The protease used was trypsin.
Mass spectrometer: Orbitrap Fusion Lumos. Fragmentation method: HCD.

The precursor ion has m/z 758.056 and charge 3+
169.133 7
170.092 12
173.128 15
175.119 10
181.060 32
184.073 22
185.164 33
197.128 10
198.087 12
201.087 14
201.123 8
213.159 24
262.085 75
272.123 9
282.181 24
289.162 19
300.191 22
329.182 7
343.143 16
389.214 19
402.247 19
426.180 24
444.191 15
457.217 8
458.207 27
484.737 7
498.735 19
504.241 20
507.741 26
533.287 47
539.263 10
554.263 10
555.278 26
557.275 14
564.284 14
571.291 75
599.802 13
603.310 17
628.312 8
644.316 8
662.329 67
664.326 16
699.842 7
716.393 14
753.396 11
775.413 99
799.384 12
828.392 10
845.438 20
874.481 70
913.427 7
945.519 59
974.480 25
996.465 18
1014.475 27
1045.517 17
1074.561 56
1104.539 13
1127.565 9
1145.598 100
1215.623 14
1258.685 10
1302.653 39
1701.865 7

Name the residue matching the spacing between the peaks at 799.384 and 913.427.
They sit 114.043 apart, and that matches asparagine (N) (residue mass 114.043).

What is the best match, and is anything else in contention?
NM(ox)PVIPMNTIAEAVIEMINR
Confidence: 99%
Not ruled out: n/a

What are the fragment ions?
175.119: y1; 289.162: y2; 402.247: y3; 533.287: y4; 662.329: y5; 775.413: y6; 874.481: y7; 945.519: y8; 1074.561: y9; 1145.598: y10; 1258.685: y11; 1701.865: y15; 262.085: b2; 458.207: b4; 571.291: b5; 799.384: b7; 913.427: b8; 1014.475: b9; 1127.565: b10; 644.316: y5-18; 198.087: b2-64; 554.263: b5-17; 996.465: b9-18; 169.133: PV-28 internal; 185.164: VI-28 internal; 197.128: PV internal; 201.087: AE internal; 213.159: VI internal; 272.123: AEA internal; 329.182: NTI internal; 343.143: PMN internal; 444.191: PMNT internal; 557.275: PMNTI internal; 628.312: PMNTIA internal

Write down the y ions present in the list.
y1, y2, y3, y4, y5, y6, y7, y8, y9, y10, y11 and y15.